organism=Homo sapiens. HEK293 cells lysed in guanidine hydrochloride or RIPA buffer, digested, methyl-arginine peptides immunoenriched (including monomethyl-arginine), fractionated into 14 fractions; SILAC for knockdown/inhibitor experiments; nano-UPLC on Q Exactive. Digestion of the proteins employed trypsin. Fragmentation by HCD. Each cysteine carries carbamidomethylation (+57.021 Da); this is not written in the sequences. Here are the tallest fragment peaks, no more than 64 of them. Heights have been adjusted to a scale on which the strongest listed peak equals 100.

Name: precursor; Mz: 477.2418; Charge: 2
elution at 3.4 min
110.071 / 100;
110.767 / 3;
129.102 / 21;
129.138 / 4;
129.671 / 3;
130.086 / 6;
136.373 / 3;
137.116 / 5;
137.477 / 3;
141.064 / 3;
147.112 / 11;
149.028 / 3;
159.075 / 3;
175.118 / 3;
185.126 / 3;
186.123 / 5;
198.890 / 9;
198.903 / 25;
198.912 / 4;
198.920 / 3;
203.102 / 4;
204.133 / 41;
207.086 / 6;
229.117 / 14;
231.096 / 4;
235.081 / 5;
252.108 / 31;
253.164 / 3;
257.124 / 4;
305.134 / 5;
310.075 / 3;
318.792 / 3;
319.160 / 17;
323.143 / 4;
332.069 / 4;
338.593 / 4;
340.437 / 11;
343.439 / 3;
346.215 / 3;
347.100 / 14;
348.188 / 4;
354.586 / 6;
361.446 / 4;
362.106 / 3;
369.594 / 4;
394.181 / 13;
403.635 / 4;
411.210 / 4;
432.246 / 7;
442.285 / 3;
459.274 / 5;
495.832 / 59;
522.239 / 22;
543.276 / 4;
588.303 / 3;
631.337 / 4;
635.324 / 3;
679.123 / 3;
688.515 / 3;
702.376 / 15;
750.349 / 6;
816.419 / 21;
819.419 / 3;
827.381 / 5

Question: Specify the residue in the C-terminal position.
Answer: K (lysine).

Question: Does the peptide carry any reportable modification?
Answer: Yes - deamidation on N7.

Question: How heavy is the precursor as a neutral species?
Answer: The expression (m/z − 1.00728) × 2 evaluates to 952.469 Da.

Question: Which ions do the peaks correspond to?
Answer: 147.112 y1 +K, 204.133 y2 +G, 319.160 y3 +N[Deamidated], 432.246 y4 +I, 631.337 y6 +AQ, 702.376 y7 +A, 816.419 y8 +N, 252.108 b2 +HN, 323.143 b3 +A, 394.181 b4 +A, 522.239 b5 +Q, 635.324 b6 +I, 750.349 b7 +N[Deamidated], 129.102 y1-H2O, 130.086 y1-NH3, 186.123 y2-H2O, 543.276 y5-NH3, 235.081 b2-NH3, 305.134 b3-H2O, 229.117 int IN[Deamidated], 257.124 int NAA, 110.071 imm H

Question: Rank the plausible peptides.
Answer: HNAAQIN[Deamidated]GK
Certainty: confident, 99%